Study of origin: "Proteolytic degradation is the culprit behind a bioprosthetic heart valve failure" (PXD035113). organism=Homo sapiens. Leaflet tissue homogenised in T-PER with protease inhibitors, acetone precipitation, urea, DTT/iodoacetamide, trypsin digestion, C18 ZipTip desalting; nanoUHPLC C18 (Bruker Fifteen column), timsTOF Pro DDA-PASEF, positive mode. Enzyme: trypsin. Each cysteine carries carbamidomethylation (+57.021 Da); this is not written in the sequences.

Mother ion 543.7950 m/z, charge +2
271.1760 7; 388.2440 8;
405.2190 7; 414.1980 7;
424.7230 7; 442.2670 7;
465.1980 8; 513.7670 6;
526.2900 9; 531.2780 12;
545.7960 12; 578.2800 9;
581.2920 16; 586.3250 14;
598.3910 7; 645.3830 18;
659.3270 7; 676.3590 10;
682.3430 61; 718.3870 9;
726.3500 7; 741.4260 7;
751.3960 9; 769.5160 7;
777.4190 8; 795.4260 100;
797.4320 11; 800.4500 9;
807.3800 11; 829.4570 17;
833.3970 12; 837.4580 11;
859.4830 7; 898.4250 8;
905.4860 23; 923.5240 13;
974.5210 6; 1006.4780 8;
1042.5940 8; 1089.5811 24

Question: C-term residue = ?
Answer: K, that is, lysine.

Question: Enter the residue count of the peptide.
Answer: The peptide is 9 residues long.

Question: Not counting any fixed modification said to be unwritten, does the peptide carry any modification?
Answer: No, none.

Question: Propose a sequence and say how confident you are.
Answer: YKLTYAEAK
Certainty: firm, 99%
Alternatives: nothing close

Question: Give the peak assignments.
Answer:
  465.1980 int TYAE
  581.2920 y5
  682.3430 y6
  777.4190 y7-H2O
  795.4260 y7
  923.5240 y8